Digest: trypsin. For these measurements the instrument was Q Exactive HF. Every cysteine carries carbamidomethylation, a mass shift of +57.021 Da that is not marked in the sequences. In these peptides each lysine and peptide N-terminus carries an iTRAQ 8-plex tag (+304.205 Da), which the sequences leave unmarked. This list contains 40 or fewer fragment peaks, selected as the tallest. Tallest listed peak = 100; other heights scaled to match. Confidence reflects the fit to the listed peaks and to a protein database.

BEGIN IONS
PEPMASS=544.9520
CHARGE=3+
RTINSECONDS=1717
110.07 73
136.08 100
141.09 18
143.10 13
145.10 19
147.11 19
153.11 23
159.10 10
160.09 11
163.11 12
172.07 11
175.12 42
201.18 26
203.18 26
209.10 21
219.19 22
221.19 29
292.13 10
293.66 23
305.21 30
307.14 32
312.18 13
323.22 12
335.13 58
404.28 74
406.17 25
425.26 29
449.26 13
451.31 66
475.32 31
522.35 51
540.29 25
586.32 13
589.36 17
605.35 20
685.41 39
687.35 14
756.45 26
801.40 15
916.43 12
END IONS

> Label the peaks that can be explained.
y_1 +R 175.12, y_2 +H 312.18, y_3 +L 425.26, y_4 +D 540.29, y_5 +F 687.35, y_6 +N 801.40, y_7 +D 916.43, b_1 +V 404.28, b_2 +A 475.32, b_3 +N 589.36, immonium H 110.07, intact tag 305.21

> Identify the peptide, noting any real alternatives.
{"VANQDNFDLHR": "confident"}

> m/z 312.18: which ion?
m/z 312.18: y_2, the last 2 residues (HR), charge 1+.

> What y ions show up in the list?
y1, y2, y3, y4, y5, y6 and y7.